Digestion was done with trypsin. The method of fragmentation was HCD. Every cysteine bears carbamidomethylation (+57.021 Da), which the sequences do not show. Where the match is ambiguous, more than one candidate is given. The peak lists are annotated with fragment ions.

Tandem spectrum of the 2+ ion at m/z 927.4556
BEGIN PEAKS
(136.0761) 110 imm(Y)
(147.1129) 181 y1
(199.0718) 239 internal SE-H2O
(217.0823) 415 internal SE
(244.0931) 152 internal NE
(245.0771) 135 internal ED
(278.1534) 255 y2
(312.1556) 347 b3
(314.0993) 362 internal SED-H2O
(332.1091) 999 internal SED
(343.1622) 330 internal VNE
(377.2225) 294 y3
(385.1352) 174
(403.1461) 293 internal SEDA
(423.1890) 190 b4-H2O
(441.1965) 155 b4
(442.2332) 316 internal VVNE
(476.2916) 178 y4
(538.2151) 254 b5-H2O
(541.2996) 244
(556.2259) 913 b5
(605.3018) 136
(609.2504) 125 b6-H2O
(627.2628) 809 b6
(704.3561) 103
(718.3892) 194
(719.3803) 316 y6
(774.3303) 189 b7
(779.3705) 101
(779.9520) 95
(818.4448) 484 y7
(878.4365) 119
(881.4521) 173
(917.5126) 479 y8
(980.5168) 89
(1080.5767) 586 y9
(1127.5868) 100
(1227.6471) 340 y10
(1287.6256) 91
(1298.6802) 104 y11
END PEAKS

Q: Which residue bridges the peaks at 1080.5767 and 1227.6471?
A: It works out to 147.0704, which fits phenylalanine (F) (residue mass 147.0684).

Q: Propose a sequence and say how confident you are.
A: (pyro)-QISEDAFYVVNEVVMK
Reliability: very strong, 99%

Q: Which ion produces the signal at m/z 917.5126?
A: The peak at m/z 917.5126 comes from y8, that is, the last 8 residues (VVNEVVMK), charge 1+.

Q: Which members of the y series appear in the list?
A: y1, y2, y3, y4, y6, y7, y8, y9, y10 and y11.

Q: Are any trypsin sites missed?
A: None present.